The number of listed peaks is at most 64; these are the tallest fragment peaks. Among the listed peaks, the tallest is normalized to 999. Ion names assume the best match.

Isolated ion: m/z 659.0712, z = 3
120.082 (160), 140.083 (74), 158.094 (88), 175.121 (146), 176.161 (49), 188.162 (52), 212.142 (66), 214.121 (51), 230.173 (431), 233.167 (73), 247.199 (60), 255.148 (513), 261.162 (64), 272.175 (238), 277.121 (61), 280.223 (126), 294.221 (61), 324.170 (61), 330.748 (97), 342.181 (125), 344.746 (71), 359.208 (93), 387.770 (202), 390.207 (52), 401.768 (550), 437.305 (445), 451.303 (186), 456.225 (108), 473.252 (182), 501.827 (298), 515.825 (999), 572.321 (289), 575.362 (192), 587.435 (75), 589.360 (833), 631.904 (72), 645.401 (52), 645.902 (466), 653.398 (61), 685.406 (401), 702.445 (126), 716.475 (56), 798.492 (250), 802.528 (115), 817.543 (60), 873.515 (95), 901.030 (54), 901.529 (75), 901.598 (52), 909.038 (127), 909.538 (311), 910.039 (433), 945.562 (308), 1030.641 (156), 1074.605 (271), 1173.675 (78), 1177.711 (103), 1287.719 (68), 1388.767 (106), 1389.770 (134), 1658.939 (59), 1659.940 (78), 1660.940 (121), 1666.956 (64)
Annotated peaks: 175.121: y_1 +R; 272.175: y_2 +P; 359.208: y_3 +S; 473.252: y_4 +N; 572.321: y_5 +V; 685.406: y_6 +I; 798.492: y_7 +I; 945.562: y_8 +F; 1074.605: y_9 +E; 1173.675: y_10 +V; 1287.719: y_11 +N; 1388.767: y_12 +T; 587.435: b_1 +[TMT6plex]-K[TMT6plex]; 294.221: b_1²⁺; 344.746: b_2²⁺ +T; 802.528: b_3 +N; 401.768: b_3²⁺; 901.598: b_4 +V; 451.303: b_4²⁺; 1030.641: b_5 +E; 515.825: b_5²⁺; 1177.711: b_6 +F; 589.360: b_6²⁺; 645.902: b_7²⁺ +I; 702.445: b_8²⁺ +I; 158.094: y_1-NH3; 255.148: y_2-NH3; 342.181: y_3-NH3; 456.225: y_4-NH3; 653.398: precursor-NH3³⁺; 214.121: int. NV; 233.167: int. FI-CO; 261.162: int. FI; 277.121: int. EF; 390.207: int. EFI; 120.082: F immonium; 230.173: whole tag; 1389.770: y_12 13C
Potential peptides:
1) [TMT6plex]-K[TMT6plex]TNVEFIIVNSPR (high, 99%)
Precursor mass error: +12.6 ppm
Matched intensity: 71%
Cleavages seen: 12 of 12
Species: Desulfitobacterium hafniense
Observed mass: 1974.192 Da
Residues whose order the peaks leave open: none

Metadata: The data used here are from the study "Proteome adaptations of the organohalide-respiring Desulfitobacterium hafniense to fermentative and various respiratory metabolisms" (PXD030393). The sample was prepared from Desulfitobacterium hafniense DCB-2. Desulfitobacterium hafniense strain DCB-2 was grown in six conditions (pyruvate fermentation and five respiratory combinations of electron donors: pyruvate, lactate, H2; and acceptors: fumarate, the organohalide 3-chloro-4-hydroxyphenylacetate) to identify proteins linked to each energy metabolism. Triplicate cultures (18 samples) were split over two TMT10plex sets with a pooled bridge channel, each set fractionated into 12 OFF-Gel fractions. Sample conditions: strain: DCB-2; material: cells; extract: OFF-Gel peptide fraction; fraction: 12. enzyme=trypsin. Fragment spectra were generated by HCD and measured on Orbitrap Fusion Lumos.